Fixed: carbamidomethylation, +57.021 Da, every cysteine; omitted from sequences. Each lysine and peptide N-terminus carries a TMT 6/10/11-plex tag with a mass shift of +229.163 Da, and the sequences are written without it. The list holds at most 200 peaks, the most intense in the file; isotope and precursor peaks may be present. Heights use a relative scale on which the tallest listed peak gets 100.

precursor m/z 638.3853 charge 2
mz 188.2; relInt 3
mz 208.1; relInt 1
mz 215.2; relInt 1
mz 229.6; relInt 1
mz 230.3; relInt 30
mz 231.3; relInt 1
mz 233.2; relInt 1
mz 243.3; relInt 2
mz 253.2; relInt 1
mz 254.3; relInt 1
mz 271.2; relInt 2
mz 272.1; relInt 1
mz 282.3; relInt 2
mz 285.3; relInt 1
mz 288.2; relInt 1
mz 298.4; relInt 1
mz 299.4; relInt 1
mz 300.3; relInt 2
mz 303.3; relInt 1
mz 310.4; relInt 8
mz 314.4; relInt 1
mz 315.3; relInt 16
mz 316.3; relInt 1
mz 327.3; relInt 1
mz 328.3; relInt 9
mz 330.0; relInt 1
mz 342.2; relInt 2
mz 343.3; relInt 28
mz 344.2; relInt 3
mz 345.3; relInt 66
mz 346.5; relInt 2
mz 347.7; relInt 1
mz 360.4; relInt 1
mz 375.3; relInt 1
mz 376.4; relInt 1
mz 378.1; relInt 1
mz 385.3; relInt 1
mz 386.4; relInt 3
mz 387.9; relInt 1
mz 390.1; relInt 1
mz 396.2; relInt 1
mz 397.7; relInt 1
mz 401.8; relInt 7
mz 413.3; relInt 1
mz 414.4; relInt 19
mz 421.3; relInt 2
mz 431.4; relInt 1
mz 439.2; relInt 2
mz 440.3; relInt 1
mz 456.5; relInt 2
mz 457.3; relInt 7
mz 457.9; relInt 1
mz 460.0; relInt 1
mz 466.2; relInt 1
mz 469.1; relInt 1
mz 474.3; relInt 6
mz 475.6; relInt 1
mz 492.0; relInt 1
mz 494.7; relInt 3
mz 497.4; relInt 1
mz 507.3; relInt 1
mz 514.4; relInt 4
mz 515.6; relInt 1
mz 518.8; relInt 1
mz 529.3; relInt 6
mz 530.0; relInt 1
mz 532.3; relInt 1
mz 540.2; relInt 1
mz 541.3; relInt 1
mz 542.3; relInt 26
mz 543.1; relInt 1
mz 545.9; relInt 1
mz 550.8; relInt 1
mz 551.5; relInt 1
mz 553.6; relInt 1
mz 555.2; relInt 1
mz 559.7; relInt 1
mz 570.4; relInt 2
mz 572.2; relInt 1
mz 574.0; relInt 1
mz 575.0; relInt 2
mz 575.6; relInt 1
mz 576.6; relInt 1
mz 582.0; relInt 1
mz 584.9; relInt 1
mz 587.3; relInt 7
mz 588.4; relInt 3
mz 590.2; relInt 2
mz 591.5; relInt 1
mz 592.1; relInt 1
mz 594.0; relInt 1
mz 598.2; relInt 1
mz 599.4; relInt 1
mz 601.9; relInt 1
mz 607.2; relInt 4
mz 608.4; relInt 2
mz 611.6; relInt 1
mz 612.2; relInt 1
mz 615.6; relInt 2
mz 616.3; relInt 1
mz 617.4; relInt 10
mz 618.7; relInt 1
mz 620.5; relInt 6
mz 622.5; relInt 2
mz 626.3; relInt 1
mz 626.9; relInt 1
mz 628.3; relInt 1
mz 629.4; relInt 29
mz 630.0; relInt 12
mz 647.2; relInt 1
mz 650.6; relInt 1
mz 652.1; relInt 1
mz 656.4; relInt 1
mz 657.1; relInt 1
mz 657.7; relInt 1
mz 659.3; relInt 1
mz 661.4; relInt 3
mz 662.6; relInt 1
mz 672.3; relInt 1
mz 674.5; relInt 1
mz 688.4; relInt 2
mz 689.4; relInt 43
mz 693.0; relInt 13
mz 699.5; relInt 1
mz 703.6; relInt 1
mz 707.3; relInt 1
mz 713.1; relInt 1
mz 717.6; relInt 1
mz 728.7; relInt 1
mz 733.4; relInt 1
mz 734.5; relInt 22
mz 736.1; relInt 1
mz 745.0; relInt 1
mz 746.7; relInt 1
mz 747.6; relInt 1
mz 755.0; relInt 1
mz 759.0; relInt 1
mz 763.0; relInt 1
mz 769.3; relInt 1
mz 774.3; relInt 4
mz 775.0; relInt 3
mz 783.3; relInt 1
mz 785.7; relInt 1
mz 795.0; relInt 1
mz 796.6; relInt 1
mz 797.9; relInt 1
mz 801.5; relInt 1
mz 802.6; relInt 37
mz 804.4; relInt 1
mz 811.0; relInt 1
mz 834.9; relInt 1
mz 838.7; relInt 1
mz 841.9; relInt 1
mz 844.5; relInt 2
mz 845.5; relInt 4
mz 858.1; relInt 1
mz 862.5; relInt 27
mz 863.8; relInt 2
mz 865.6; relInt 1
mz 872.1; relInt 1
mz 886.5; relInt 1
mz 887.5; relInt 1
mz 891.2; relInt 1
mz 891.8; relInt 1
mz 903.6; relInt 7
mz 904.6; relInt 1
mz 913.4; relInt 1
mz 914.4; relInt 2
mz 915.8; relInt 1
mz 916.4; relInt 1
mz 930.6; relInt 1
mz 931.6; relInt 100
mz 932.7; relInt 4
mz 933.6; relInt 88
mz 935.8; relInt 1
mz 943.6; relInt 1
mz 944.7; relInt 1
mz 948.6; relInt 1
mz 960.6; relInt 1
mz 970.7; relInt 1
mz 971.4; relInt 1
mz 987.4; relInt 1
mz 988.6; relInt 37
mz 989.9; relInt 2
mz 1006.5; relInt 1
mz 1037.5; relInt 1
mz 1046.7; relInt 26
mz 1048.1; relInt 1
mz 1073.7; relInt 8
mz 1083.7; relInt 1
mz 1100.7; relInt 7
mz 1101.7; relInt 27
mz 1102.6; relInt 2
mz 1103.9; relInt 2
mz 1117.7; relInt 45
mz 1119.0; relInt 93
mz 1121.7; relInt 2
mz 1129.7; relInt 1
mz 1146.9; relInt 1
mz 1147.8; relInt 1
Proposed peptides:
- LAQFIEGLR [very high, 99%]
Modifications: only the fixed ones
Calculated mass: 1274.7550 Da
Precursor error: +0.9 ppm
Share of listed intensity explained: 60%
Cleavages seen: 8 of 8
From protein: Hydrogenase maturase HydF (M4QSK6)
Matched peaks: 345.3 [y3], 474.3 [y4], 587.3 [y5], 734.5 [y6], 862.5 [y7], 933.6 [y8], 343.3 [b1], 414.4 [b2], 542.3 [b3], 689.4 [b4], 802.6 [b5], 931.6 [b6], 988.6 [b7], 1101.7 [b8], 271.2 [y2-NH3], 328.3 [y3-NH3], 457.3 [y4-NH3], 844.5 [y7-H2O], 845.5 [y7-NH3], 315.3 [a1], 386.4 [a2], 514.4 [a3], 661.4 [a4], 903.6 [a6], 1073.7 [a8], 629.4 [prec-H2O(2+)], 543.1 [b3 13C], 588.4 [y5 13C], 932.7 [b6 13C], 1102.6 [b8 13C]

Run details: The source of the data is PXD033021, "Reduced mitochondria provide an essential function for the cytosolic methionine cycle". The sample was taken from Paratrimastix pyriformis. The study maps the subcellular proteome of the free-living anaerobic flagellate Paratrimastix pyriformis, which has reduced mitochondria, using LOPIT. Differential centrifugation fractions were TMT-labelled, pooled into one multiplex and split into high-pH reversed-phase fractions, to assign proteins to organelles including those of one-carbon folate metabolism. Sample details: material: cells; tmt channels: differential centrifugation subcellular fractions (LOPIT). Enzyme: trypsin. Fragmentation by CID; spectra measured on Orbitrap Fusion. Fragment masses are of low resolution, good to about 0.5 m/z.